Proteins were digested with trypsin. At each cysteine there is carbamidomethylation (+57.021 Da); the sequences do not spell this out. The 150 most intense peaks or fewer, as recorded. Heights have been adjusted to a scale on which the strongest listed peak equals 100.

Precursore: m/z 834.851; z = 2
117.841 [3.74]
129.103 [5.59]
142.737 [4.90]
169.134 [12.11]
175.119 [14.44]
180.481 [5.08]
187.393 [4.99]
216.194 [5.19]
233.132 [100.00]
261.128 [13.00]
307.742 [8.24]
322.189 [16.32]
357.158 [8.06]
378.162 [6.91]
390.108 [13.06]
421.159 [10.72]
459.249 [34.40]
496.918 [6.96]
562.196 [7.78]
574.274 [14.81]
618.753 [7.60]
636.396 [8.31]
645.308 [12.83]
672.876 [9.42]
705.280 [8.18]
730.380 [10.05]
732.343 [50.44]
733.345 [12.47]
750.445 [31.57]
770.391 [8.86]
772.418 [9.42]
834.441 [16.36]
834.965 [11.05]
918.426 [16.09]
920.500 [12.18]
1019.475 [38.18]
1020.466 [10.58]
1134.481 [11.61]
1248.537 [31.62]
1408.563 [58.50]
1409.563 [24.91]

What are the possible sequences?
M(+15.99)ICNDTWSADHFR [99%]

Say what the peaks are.
y1 at 175.12, a2 at 233.13, b2 at 261.13, y2 at 322.19, b3-CH4SO at 357.16, int CND at 390.11, b3 at 421.16, y3 at 459.25, y4 at 574.27, y5 at 645.31, y6 at 732.34, y6 13C at 733.35, y7 at 918.43, y8 at 1019.48, y9 at 1134.48, y10 at 1248.54, y11 at 1408.56, y11 13C at 1409.56

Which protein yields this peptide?
Saccharopine dehydrogenase (B0X64_08450, A0A2A6UY84, Helicobacter pylori), residues 357 to 369 (shared; other genes: 29).

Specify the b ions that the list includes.
b2 and b3.

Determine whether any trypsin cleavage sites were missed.
None.

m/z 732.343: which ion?
The peak at m/z 732.343 belongs to y6, i.e. the last 6 residues (SADHFR), charge 1+.